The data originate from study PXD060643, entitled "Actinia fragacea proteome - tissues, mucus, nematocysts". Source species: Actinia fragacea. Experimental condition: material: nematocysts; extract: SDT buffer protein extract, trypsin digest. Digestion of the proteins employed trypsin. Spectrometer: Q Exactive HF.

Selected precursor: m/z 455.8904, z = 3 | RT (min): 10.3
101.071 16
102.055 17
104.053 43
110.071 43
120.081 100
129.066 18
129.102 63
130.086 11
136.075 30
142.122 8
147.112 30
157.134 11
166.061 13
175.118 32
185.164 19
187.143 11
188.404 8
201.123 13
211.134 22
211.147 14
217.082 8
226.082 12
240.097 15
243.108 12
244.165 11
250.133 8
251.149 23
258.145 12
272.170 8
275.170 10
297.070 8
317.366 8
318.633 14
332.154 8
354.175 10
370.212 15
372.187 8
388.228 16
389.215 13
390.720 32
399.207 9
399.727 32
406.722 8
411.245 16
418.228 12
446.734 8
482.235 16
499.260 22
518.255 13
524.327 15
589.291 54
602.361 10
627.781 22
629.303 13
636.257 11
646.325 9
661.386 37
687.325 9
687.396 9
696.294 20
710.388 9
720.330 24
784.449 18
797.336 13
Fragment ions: y1 = 147.11, y2 = 275.17, y3 = 389.22, y4 = 518.26, y5 = 589.29, y6 = 720.33, b4 = 499.26, b4(2+) = 250.13, b5 = 646.33, y1-H2O = 129.10, y1-NH3 = 130.09, y2-NH3 = 258.15, y3-NH3 = 372.19, b3-NH3 = 354.18, b4-NH3 = 482.24, b5-NH3 = 629.30, imm. Q = 101.07, imm. E = 102.06, imm. M = 104.05, imm. F = 120.08
Peptide candidates:
1. KNQQFMAENQK (high, 99%)
Modified residues: none
Precursor error: -1.0 ppm
Intensity explained: 42%
Bond coverage: 7 of 10
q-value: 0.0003
Source protein: Plasminogen receptor (KT)-like (LOC116303395, A0A6P8IP17)
Stretches of unproven order: K1-Q4